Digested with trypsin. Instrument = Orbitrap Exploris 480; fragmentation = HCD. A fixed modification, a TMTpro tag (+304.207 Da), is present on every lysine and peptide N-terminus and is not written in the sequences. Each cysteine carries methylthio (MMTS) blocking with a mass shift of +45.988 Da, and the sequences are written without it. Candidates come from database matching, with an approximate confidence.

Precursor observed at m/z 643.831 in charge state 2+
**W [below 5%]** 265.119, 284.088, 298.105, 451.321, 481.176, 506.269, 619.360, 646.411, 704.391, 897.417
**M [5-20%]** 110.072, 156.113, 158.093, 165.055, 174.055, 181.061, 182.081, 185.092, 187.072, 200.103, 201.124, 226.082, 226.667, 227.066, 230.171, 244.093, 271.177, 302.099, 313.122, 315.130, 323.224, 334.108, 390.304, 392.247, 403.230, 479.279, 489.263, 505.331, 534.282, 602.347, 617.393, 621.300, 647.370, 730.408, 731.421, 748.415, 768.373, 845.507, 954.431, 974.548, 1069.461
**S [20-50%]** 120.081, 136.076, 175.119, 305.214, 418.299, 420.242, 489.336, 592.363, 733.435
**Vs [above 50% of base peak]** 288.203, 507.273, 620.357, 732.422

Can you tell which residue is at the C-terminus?
Tyrosine, Y.

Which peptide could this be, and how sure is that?
IAQDLEMY
How sure: 0.99

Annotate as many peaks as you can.
ion	m/z
y1	182.081
y2	313.122
b1	418.299
b2	489.336
b3	617.393
b4	732.422
b5	845.507
b6	974.548
a1	390.304
int(AQD)	315.130
imm(Y)	136.076
tag ion	305.214